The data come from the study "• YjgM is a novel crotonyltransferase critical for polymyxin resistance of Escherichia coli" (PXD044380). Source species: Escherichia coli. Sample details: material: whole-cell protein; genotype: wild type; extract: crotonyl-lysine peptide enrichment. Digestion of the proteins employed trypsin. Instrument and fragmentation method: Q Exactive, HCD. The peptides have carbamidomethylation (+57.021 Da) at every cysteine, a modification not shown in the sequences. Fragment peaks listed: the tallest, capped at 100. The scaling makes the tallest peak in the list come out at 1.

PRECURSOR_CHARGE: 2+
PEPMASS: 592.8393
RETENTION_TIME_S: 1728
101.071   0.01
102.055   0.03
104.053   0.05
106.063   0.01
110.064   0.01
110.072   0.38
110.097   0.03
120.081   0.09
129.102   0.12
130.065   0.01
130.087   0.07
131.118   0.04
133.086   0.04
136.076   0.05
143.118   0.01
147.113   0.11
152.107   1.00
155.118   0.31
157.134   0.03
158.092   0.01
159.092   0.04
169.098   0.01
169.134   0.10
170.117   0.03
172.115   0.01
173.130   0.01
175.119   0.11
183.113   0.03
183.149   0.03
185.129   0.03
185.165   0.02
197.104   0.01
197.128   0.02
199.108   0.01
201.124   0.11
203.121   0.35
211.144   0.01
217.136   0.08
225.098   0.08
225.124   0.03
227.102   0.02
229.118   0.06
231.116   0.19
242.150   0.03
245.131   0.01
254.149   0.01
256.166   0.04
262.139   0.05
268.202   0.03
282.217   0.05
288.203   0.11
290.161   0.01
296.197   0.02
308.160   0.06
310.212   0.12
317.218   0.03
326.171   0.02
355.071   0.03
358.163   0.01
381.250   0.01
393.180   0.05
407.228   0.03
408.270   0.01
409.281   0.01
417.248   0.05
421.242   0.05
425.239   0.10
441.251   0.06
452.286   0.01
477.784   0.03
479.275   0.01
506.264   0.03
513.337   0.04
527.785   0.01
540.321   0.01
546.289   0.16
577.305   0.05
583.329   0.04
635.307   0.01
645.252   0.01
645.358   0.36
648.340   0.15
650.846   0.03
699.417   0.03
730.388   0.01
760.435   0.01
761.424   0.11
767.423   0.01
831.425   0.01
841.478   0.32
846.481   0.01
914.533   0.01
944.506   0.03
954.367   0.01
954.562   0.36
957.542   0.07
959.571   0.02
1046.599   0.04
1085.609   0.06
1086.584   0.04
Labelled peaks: 175.119 [y1 +R] | 288.203 [y2 +L] | 417.248 [y3 +E] | 546.289 [y4 +E] | 645.358 [y5 +V] | 841.478 [y6 +K(cr)] | 421.242 [y6^2] | 954.562 [y7 +L] | 477.784 [y7^2] | 1085.609 [y8 +M] | 231.116 [b2 +VM] | 540.321 [b4 +LK(cr)] | 158.092 [y1-17] | 203.121 [a2] | 358.163 [internal VEE] | 407.228 [internal K(cr)VE-18] | 409.281 [internal LK(cr)V] | 425.239 [internal K(cr)VE] | 441.251 [internal MLK(cr)] | 102.055 [immonium E] | 104.053 [immonium M]
Potential peptides:
1. VMLK(cr)VEELR 0.99
Formula: C53H93N13O15S; Calculated mass: 1183.6635 Da; Error: +0.5 ppm; Share of listed intensity explained: 36%; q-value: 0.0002; Species: Escherichia coli; Observed mass: 1183.664 Da